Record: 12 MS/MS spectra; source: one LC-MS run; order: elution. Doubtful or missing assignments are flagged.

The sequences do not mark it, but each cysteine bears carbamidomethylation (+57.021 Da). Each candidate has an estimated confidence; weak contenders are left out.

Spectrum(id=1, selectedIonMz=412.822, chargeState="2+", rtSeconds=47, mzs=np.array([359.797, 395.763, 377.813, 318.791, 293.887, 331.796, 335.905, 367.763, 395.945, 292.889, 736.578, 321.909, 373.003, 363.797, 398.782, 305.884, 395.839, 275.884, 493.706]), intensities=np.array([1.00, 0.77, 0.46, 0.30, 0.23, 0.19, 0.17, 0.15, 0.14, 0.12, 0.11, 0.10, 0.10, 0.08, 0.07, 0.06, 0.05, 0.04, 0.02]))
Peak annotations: no assignments
Interpretation: unidentified

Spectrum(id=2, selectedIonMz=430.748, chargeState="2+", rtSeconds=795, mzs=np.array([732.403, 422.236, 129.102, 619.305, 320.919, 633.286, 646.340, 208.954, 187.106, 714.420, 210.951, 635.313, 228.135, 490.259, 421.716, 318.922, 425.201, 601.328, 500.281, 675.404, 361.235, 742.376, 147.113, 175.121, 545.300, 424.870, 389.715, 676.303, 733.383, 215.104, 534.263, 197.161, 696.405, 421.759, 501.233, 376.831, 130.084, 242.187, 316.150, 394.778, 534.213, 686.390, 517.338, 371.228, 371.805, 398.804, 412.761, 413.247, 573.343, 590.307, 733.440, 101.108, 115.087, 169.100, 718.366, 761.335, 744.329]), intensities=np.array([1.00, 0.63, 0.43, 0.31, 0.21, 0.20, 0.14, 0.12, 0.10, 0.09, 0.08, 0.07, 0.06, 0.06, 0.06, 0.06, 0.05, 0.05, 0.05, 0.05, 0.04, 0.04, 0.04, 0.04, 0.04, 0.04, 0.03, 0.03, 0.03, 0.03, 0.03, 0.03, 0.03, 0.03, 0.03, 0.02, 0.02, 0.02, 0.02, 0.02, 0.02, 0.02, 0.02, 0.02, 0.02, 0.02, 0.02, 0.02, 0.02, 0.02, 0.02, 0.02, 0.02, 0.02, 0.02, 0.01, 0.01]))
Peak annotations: no assignments
Interpretation: none found

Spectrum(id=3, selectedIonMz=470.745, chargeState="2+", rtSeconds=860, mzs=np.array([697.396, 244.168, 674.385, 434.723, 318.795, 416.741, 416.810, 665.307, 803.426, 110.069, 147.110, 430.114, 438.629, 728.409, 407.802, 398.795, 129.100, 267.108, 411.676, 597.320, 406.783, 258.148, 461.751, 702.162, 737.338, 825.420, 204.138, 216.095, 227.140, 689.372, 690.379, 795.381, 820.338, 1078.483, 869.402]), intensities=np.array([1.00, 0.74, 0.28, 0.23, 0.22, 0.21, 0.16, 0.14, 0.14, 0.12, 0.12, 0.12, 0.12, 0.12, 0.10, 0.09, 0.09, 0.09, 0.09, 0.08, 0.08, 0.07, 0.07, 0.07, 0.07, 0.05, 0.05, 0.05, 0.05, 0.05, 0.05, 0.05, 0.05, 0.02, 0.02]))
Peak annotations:
147.11: y1
204.14: y2
674.39: y7
803.43: y8
267.11: b2
110.07: immonium H
Interpretation: HEGLSVNGK
Reliability: favoured, 75%
Could also be: none of these (outside chance, 25%)

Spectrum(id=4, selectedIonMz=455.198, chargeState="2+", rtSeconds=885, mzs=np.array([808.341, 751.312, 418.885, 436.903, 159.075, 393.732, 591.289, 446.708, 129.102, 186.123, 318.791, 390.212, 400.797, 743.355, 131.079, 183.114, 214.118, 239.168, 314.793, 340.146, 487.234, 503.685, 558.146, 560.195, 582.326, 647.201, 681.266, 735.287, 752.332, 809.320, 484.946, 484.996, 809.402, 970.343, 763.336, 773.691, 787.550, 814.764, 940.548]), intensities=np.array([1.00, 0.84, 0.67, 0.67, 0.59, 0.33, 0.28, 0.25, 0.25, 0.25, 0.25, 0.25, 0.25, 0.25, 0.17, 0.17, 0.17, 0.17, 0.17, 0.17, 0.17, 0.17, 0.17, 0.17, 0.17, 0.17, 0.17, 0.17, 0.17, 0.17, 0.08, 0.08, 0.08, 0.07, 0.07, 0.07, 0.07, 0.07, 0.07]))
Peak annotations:
390.21: y3
591.29: y5
751.31: y6
808.34: y7
159.08: b2
129.10: y1-H2O
487.23: y4-NH3
131.08: a2
Interpretation: TGCSNGWK
Reliability: favoured, 80%
Could also be: none of these (outside chance, 20%)

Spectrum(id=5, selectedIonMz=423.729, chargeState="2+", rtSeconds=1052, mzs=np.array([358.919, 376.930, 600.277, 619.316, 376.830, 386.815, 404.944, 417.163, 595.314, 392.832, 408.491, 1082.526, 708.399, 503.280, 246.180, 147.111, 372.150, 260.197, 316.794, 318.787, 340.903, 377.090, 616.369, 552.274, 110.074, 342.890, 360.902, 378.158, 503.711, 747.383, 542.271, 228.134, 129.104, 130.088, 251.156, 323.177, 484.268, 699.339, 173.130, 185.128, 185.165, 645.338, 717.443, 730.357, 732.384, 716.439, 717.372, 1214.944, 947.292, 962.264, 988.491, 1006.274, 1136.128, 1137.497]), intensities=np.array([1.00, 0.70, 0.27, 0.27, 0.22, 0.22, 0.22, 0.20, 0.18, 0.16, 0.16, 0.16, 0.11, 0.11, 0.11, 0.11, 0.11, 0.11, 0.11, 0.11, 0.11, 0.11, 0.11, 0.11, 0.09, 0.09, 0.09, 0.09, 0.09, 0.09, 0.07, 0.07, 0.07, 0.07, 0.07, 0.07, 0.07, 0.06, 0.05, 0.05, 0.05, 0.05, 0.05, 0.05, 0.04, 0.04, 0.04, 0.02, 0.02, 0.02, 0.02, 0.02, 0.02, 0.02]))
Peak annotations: no assignments
Interpretation: no confident match

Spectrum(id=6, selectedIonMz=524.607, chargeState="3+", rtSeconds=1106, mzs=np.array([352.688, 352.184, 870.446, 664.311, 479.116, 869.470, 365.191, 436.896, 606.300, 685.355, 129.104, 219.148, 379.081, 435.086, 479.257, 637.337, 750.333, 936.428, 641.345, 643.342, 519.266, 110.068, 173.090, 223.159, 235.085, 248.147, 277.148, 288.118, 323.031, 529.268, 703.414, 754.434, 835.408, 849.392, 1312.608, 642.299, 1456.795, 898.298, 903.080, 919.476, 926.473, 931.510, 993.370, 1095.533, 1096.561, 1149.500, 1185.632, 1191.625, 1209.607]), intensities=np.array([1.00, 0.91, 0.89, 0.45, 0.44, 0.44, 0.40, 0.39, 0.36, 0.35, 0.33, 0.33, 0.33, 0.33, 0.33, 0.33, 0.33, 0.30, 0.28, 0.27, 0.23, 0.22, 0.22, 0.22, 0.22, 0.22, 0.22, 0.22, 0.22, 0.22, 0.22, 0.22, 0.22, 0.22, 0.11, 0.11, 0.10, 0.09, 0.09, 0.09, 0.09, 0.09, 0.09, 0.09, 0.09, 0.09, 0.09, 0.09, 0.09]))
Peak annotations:
606.30: y5
352.18: y6^2+
365.19: b3
641.35: b5
754.43: b6
Interpretation: INHIYIDPHNAHK
Reliability: uncertain, 60%
Could also be: none of these (uncertain, 40%)

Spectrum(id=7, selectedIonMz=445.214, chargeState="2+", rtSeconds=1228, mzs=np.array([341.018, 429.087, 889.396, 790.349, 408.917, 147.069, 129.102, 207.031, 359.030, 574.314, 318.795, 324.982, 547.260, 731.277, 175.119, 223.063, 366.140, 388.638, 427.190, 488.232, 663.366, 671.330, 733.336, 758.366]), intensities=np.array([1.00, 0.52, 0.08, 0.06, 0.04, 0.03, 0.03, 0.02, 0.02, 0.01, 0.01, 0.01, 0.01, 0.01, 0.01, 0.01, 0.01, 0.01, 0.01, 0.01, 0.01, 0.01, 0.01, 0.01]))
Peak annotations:
175.12: y1
547.26: y4
733.34: y6
790.35: y7
129.10: a2
Interpretation: VGDAEGWR
Reliability: probable, 85%
Could also be: none of these (outside chance, 15%)
Modifications: none
Molecular formula: C38H56N12O13
Monoisotopic mass: 888.4090 Da
Share of listed intensity explained: 6%

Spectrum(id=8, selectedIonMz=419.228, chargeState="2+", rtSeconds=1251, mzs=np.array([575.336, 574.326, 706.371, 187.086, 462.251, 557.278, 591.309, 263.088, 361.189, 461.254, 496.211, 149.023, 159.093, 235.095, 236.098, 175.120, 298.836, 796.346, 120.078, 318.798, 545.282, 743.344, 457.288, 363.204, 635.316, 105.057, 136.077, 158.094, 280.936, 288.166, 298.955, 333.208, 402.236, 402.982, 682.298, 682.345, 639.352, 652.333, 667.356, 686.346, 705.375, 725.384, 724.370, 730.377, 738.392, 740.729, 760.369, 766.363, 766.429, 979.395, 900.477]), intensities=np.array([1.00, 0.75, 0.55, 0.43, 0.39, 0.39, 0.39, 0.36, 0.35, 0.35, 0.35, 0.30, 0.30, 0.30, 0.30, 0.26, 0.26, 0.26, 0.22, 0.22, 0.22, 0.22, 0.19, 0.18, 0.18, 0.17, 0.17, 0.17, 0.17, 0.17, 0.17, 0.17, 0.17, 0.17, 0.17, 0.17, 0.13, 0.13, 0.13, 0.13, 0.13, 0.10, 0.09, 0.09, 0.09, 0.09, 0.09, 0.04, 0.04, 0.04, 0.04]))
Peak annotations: no assignments
Interpretation: no reliable match

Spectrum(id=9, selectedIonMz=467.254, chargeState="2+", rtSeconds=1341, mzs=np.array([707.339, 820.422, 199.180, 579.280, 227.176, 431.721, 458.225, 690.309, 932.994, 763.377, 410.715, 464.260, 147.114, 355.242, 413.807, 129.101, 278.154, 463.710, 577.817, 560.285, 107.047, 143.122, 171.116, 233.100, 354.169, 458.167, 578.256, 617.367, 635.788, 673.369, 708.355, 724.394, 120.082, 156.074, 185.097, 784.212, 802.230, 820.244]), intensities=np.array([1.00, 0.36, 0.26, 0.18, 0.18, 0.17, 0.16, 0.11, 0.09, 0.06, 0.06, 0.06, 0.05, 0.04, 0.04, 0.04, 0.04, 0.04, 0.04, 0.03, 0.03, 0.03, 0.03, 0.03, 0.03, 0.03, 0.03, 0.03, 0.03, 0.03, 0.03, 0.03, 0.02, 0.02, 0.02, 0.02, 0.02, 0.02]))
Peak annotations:
147.11: y1
278.15: y2
579.28: y5
707.34: y6
354.17: y6^2+
820.42: y7
410.72: y7^2+
227.18: b2
129.10: y1-H2O
690.31: y6-NH3
199.18: a2
Interpretation: ILQDSVMK
Reliability: probable, 90%
Modifications: none
Molecular formula: C40H72N10O13S
Monoisotopic mass: 932.5001 Da
Share of listed intensity explained: 66%

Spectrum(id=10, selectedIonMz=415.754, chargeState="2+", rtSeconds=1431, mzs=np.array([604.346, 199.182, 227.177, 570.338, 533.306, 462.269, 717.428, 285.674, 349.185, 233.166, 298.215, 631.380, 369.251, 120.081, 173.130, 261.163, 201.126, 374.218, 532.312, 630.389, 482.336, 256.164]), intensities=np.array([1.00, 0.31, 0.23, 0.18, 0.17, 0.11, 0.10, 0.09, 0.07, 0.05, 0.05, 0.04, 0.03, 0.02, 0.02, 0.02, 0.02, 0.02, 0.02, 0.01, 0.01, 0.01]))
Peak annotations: no assignments
Interpretation: not identified

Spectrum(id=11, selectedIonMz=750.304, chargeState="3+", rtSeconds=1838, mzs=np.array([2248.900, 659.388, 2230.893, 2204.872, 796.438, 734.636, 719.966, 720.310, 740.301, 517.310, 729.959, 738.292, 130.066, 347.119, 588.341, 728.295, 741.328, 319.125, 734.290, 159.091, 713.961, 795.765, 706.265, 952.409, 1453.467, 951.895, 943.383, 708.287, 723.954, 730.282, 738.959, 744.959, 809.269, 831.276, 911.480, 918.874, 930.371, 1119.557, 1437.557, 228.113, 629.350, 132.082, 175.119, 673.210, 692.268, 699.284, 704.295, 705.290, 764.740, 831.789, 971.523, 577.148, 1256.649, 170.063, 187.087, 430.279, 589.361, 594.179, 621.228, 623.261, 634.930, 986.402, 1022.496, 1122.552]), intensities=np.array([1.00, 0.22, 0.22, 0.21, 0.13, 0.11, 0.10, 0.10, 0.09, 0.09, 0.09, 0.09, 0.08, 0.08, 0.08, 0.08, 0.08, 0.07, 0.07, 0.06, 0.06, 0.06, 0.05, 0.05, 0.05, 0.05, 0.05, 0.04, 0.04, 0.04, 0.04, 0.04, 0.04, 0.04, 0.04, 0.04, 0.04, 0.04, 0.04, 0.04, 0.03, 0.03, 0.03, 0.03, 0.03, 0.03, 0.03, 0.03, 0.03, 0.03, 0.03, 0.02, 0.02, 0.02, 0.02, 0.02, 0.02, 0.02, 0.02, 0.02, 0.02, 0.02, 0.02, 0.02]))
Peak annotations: no assignments
Interpretation: no peptide assigned

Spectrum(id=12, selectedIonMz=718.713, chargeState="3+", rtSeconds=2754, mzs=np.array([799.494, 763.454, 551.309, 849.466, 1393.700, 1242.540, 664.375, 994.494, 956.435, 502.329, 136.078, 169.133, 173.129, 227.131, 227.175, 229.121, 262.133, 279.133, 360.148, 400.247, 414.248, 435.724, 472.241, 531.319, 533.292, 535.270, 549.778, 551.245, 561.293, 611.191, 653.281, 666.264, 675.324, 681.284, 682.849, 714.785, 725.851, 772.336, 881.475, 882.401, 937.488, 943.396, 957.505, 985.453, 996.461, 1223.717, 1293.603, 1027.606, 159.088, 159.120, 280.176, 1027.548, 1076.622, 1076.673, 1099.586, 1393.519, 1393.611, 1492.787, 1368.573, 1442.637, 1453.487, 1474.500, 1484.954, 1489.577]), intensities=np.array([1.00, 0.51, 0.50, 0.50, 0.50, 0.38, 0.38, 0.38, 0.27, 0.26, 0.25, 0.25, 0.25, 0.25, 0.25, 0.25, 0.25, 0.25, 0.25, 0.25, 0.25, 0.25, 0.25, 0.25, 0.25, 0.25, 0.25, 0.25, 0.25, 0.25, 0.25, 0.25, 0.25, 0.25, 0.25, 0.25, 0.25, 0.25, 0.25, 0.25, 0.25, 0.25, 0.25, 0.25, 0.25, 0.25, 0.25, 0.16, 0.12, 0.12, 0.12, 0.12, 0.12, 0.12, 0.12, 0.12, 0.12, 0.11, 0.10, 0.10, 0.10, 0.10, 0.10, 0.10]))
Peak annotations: no assignments
Interpretation: none found

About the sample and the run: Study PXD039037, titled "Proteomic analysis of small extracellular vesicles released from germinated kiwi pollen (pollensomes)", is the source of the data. Sample: Actinidia chinensis. Extracellular vesicles (pollensomes) were isolated from the medium of kiwi pollen germinated in vitro and profiled by proteomics. The aim was to characterise the vesicle proteome and its markers such as ALIX homolog. EVs pelleted by ultracentrifugation (100000 g) from germination medium, lysed in RIPA, S-trap trypsin digestion, RP-HPLC (C18 microflow) on TripleTOF 6600+, data-dependent acquisition (Top 30). Recorded for this sample: material: extracellular vesicles from pollen; treatment: germinated pollen; medium: germination medium (10% sucrose, boric acid, calcium nitrate). Digestion was done with trypsin. Analysis was carried out on TripleTOF 6600.